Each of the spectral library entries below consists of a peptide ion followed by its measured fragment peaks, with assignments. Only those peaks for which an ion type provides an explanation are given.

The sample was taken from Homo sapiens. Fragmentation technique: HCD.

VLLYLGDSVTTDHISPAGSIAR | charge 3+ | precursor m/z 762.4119
m/z:110.072, intensity:16, annotation:imm H
m/z:136.076, intensity:49, annotation:imm Y
m/z:157.134, intensity:10, annotation:int. IA-CO
m/z:173.129, intensity:23, annotation:int. VT-CO
m/z:175.120, intensity:13, annotation:y1
m/z:185.093, intensity:7, annotation:int. SP
m/z:185.129, intensity:28, annotation:int. IA
m/z:185.165, intensity:72, annotation:a2
m/z:199.180, intensity:14, annotation:int. LL-CO
m/z:201.123, intensity:23, annotation:int. VT
m/z:213.160, intensity:100, annotation:b2
m/z:227.175, intensity:13, annotation:int. LL
m/z:249.160, intensity:25, annotation:int. LY-CO
m/z:277.154, intensity:22, annotation:int. LY
m/z:326.243, intensity:30, annotation:b3
m/z:390.238, intensity:11, annotation:int. LLY
m/z:461.314, intensity:9, annotation:a4
m/z:489.306, intensity:8, annotation:b4
m/z:663.341, intensity:13, annotation:y13++
m/z:671.386, intensity:24, annotation:y7
m/z:756.399, intensity:28, annotation:y15++
m/z:758.417, intensity:54, annotation:y8
m/z:833.407, intensity:10, annotation:y17-H2O++
m/z:842.419, intensity:68, annotation:y17++
m/z:871.503, intensity:20, annotation:y9
m/z:898.961, intensity:48, annotation:y18++
m/z:980.494, intensity:30, annotation:y19++
m/z:1008.561, intensity:14, annotation:y10
m/z:1037.037, intensity:20, annotation:y20++
m/z:1123.591, intensity:10, annotation:y11
m/z:1325.695, intensity:11, annotation:y13
Certainty: 99%

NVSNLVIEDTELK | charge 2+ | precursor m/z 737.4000
m/z:129.104, intensity:5, annotation:y1-H2O
m/z:130.088, intensity:4, annotation:y1-NH3
m/z:147.114, intensity:12, annotation:y1
m/z:174.089, intensity:11, annotation:int. SN-CO
m/z:186.125, intensity:100, annotation:a2
m/z:202.084, intensity:26, annotation:int. SN
m/z:214.121, intensity:64, annotation:b2
m/z:260.199, intensity:7, annotation:y2
m/z:283.142, intensity:5, annotation:b3-H2O
m/z:297.159, intensity:7, annotation:int. SNL-H2O
m/z:301.154, intensity:11, annotation:b3
m/z:315.169, intensity:20, annotation:int. SNL
m/z:397.183, intensity:7, annotation:b4-H2O
m/z:398.169, intensity:4, annotation:b4-NH3
m/z:414.239, intensity:8, annotation:int. VSNL
m/z:415.197, intensity:8, annotation:b4
m/z:490.292, intensity:7, annotation:y4
m/z:500.286, intensity:6, annotation:a5
m/z:511.256, intensity:12, annotation:b5-NH3
m/z:528.282, intensity:36, annotation:b5
m/z:605.321, intensity:11, annotation:y5
m/z:610.326, intensity:11, annotation:b6-NH3
m/z:627.354, intensity:16, annotation:b6
m/z:728.888, intensity:8, annotation:prec-NH3++
m/z:729.385, intensity:8, annotation:prec-NH3++ M+1
m/z:734.363, intensity:31, annotation:y6
m/z:740.444, intensity:4, annotation:b7
m/z:847.449, intensity:73, annotation:y7
m/z:946.518, intensity:68, annotation:y8
m/z:1059.605, intensity:18, annotation:y9
m/z:1173.649, intensity:20, annotation:y10
m/z:1243.659, intensity:7, annotation:y11-NH3
m/z:1260.681, intensity:82, annotation:y11
Certainty: 99%

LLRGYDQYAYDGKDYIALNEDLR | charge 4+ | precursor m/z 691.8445
m/z:136.076, intensity:82, annotation:imm Y
m/z:158.092, intensity:4, annotation:y1-NH3
m/z:175.119, intensity:33, annotation:y1
m/z:186.125, intensity:4, annotation:int. GK
m/z:199.181, intensity:4, annotation:a2
m/z:228.135, intensity:6, annotation:int. LN
m/z:244.093, intensity:4, annotation:int. DQ
m/z:271.177, intensity:7, annotation:y2-NH3
m/z:288.203, intensity:100, annotation:y2
m/z:403.231, intensity:8, annotation:y3
m/z:532.274, intensity:7, annotation:y4
m/z:629.286, intensity:13, annotation:y5-NH3
m/z:646.318, intensity:55, annotation:y5
m/z:718.387, intensity:23, annotation:b6
m/z:759.399, intensity:30, annotation:y6
m/z:830.434, intensity:41, annotation:y7
m/z:846.446, intensity:27, annotation:b7
m/z:943.521, intensity:6, annotation:y8
m/z:1009.515, intensity:15, annotation:b8
m/z:1080.552, intensity:16, annotation:b9
m/z:1243.615, intensity:6, annotation:b10
Certainty: 99%